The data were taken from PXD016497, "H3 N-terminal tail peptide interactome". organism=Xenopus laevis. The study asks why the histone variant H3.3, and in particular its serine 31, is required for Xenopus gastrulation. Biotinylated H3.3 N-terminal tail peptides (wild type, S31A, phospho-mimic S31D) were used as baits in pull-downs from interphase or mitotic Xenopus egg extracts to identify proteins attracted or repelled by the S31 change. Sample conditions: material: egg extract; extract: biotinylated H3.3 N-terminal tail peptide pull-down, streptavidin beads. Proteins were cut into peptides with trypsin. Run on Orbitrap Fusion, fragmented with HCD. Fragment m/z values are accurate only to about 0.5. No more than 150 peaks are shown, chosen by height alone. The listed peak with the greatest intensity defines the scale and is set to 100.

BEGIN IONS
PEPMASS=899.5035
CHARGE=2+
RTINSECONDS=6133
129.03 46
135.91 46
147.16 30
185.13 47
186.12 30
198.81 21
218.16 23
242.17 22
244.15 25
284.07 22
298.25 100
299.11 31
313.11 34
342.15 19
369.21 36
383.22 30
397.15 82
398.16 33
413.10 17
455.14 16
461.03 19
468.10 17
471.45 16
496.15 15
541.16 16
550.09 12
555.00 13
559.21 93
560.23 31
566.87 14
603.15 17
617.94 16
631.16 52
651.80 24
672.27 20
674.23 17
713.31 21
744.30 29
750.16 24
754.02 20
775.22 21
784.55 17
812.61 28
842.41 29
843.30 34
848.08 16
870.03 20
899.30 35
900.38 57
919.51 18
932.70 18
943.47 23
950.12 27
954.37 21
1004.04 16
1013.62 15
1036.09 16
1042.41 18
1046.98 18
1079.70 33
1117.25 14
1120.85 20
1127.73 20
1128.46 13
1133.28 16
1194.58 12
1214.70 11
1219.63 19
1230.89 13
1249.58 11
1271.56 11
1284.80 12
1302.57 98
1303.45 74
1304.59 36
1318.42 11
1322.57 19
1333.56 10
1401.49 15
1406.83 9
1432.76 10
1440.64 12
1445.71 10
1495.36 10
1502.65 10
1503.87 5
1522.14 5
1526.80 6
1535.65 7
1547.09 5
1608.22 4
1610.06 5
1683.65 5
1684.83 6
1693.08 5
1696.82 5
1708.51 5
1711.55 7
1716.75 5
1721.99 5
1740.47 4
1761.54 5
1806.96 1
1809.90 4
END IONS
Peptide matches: {"ALIVVPYAEGIIPDEAK": "99%"}
PTMs: none; Calculated monoisotopic mass: 1796.9924 Da; Matched intensity: 39%; Cleavages seen: 11 of 16; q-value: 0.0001; Stretches of unproven order: A1-L2, P6-Y7, A8-E9, P13-E15
Fragment assignments: 147.16 y1, 218.16 y2, 559.21 y5, 672.27 y6, 842.41 y8, 1042.41 y10, 1302.57 y12, 651.80 y12^2+, 1401.49 y13, 185.13 b2, 298.25 b3, 397.15 b4, 496.15 b5, 1013.62 b10, 129.03 y1-H2O, 541.16 y5-H2O, 954.37 y9-NH3, 369.21 a4, 135.91 Imm-Y, 560.23 y5 isotope, 1303.45 y12 isotope